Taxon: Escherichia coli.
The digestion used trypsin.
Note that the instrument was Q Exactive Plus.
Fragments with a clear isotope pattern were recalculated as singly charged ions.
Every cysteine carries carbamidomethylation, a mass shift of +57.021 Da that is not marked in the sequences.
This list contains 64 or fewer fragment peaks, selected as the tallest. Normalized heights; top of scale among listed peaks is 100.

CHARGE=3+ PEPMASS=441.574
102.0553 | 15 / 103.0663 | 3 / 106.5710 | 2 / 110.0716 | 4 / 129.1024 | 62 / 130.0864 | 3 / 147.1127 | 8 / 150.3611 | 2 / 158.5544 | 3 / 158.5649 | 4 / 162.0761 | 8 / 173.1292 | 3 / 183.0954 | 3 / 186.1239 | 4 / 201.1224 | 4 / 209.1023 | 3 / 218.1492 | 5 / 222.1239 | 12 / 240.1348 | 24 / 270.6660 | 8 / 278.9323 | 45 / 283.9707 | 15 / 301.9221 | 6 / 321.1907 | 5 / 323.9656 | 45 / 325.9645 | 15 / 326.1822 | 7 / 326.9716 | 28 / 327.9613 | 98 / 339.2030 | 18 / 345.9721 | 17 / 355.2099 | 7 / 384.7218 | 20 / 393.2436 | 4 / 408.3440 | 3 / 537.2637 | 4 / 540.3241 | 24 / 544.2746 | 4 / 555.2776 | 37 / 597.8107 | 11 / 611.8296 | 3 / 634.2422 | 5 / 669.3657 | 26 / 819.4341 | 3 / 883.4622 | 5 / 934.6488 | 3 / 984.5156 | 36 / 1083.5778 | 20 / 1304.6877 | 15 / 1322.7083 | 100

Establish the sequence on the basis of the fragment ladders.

From precursor m/z 441.574 and charge 3+, the neutral mass comes to 1321.700 Da.

y-ion series, C-terminus onward, starting at 19.018 (water plus a proton):
y1 147.1127: +128.0949 = K
y2 218.1492: +71.0365 = A
y3 355.2099: +137.0607 = H
y5 540.3241: +185.1142 = possibly G + K (order not shown)
y6 669.3657: +129.0416 = E
y8 883.4622: +214.0965 = possibly D + V (order not shown)
y9 984.5156: +101.0534 = T
y10 1083.5778: +99.0622 = V
MH+ - last y ion: 239.13 = a gap that this step does not resolve

b series, N-terminal residue first, counted from a proton (1.007):
b? 240.1348: +239.1275 = a gap that this step does not resolve
b? 339.2030: +99.0682 = V
b? 555.2776: +216.0746 = possibly D + T, or E + S (order not shown)

The complement of y 883.4622 lies 115.03 from b 555.2776: D
The complement of y 669.3657 lies 99.07 from b 555.2776: V

These singly charged ions give only part of the sequence: {239.1275}VTDVE{185.1142}HAK.

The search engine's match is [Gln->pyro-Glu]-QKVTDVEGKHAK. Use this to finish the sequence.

239.1275: [Gln->pyro-Glu]-QK, 239.127 by calculation
185.1142: GK, 185.116 by calculation
Whole peptide: calculated 1321.699 Da, measured 1321.700.

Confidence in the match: 99%
Fragment assignments:
* 1322.7083 = parent
* 129.1024 = y1-H2O
* 555.2776 = b5
* 984.5156 = y9
* 669.3657 = y6
* 540.3241 = y5
* 240.1348 = b2
* 1083.5778 = y10
* 384.7218 = y7 2+
* 339.2030 = b3
* 102.0553 = immonium E
* 222.1239 = b2-H2O
* 270.6660 = y5 2+
* 147.1127 = y1
* 326.1822 = y6-H2O 2+
* 355.2099 = y3
* 218.1492 = y2
* 883.4622 = y8
* 321.1907 = b3-H2O
* 537.2637 = b5-H2O
* 110.0716 = immonium H
* 201.1224 = y2-NH3
* 544.2746 = b10-H2O 2+
* 130.0864 = y1-NH3